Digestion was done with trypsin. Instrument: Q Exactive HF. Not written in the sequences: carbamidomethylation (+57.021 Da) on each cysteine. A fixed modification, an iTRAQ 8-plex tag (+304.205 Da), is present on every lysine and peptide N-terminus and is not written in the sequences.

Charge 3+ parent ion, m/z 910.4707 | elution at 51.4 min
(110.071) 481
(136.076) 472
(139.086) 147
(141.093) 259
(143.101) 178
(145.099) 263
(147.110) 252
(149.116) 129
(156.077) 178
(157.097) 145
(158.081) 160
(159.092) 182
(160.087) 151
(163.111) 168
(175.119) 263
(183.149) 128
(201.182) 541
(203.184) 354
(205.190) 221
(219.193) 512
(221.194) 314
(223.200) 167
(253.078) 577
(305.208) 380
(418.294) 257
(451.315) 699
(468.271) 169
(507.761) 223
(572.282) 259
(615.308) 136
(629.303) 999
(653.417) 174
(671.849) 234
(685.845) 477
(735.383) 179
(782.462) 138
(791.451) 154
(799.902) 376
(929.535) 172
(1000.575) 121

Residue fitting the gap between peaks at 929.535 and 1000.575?
The gap equals 71.040 and corresponds to alanine (A), which has a residue mass of 71.037.

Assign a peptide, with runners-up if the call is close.
LAASDHDENIVEMAFETTK - 99%

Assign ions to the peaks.
immonium H 110.071; b1 418.294; y1 451.315; b7++ 507.761; b8++ 572.282; b9++ 629.303; y3 653.417; y9-NH3++ 671.849; b10++ 685.845; b11++ 735.383; y4 782.462; b12++ 799.902; y5 929.535; y6 1000.575

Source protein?
Putative brefeldin A-inhibited guanine nucleotide-exchange protein 1 isoform X2 (C7M84_008991, A0A3R7PI33), residues 581 to 599.

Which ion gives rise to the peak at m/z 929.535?
m/z: 929.535 | Ion: y5 | Description: the last 5 residues (FETTK), charge 1+

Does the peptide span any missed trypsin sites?
None present.

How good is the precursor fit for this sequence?
The mass error is +2.3 ppm, as the calculated m/z is 910.4686.